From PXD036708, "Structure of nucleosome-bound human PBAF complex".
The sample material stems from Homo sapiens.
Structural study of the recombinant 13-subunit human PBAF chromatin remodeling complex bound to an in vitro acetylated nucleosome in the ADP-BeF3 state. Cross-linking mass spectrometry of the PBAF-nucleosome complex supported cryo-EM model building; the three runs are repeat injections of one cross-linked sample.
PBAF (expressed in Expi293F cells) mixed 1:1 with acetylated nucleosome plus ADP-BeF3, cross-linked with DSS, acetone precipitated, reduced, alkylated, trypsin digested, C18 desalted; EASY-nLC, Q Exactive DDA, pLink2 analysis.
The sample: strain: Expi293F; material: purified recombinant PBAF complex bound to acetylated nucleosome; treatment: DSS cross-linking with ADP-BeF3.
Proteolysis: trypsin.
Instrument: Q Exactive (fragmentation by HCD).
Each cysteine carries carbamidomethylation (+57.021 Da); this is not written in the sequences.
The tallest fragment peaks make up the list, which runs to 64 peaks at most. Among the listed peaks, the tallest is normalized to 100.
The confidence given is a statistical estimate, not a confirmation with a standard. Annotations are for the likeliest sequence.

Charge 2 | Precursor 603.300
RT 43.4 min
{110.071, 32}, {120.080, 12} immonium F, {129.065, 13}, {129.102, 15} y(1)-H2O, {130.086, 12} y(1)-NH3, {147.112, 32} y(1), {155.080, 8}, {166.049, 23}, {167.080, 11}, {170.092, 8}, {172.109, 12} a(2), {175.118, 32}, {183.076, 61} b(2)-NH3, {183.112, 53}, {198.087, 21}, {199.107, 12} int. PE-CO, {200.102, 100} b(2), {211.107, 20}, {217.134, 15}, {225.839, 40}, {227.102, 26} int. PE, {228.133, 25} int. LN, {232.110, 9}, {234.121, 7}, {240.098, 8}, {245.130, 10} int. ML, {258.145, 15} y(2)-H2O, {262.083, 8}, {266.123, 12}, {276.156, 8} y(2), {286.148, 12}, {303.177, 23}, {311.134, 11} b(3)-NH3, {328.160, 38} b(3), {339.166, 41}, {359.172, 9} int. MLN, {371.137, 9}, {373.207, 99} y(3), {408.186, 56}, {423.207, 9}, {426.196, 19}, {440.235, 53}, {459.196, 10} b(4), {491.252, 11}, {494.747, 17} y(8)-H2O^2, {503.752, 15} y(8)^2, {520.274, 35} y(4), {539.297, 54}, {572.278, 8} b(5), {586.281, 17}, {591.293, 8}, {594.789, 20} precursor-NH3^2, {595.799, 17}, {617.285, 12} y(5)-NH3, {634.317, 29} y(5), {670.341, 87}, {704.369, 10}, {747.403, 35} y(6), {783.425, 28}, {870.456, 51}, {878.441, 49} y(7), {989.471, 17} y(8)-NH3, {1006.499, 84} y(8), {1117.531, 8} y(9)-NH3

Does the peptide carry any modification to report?
No modification to report.

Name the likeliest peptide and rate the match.
1) AQQMLNFPEK: 99%

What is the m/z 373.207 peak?
The annotation at m/z 373.207 is y(3), which stands for the last 3 residues (PEK), charge 1+.